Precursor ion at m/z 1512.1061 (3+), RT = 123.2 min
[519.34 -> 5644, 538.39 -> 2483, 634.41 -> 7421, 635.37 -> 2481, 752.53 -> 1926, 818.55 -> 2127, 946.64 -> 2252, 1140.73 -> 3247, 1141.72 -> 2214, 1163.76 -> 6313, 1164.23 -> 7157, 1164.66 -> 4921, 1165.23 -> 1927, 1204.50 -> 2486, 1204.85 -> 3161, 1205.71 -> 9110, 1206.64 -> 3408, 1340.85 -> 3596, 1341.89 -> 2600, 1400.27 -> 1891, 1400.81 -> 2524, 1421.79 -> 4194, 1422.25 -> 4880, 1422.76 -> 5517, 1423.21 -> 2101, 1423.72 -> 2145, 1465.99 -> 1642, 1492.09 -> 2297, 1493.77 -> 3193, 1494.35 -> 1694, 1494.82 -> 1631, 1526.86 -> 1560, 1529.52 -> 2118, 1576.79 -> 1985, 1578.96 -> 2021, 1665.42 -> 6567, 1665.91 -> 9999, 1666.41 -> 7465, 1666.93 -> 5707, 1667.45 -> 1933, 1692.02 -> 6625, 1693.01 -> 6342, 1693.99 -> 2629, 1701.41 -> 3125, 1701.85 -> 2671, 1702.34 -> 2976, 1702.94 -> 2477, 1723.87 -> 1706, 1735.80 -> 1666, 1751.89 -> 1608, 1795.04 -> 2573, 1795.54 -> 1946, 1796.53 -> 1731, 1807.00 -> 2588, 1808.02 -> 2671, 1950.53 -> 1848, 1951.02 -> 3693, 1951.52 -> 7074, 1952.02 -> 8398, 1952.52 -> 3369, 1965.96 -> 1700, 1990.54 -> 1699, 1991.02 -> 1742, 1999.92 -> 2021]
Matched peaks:
- 538.39: y2
- 752.53: y4
- 1140.73: y8
- 1340.85: y10
- 1692.02: y13
- 1807.00: y14
- 1163.76: y16²⁺
- 1400.27: y20²⁺
- 1493.77: y22²⁺
- 1665.42: y25²⁺
- 1795.04: y28²⁺
- 1951.02: y31²⁺
- 519.34: b2
- 634.41: b3
- 818.55: b5
- 946.64: b6
- 1205.71: b9
- 1735.80: b14
- 1965.96: b16
- 1422.25: b21²⁺
- 1465.99: b22²⁺
- 635.37: b3 13C
- 1141.72: y8 13C
- 1206.64: b9 13C
- 1341.89: y10 13C
- 1693.01: y13 13C
- 1808.02: y14 13C
Candidate peptides:
  (itraq8)-VDN(deam)ALQSGN(deam)SQESVTEQDSK(itraq8)DSTYSLSSTLTLSK(itraq8)	0.40
  (itraq8)-VDN(deam)ALQSGNSQESVTEQ(deam)DSK(itraq8)DSTYSLSSTLTLSK(itraq8)	0.20
  (itraq8)-VDN(deam)ALQSGNSQ(deam)ESVTEQDSK(itraq8)DSTYSLSSTLTLSK(itraq8)	0.15
  (itraq8)-VDN(deam)ALQSGNSQESVTEQDSK(itraq8)DSTYSLSSTLTLSK(itraq8) with an M+1 precursor	0.05

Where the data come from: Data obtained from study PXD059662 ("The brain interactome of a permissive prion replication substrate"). Source species: Mus musculus. The peptides come from proteins digested with trypsin. Mass spectrometer: Orbitrap Fusion. Fragmentation method: CID. Fragment masses are of low resolution, good to about 0.5 m/z.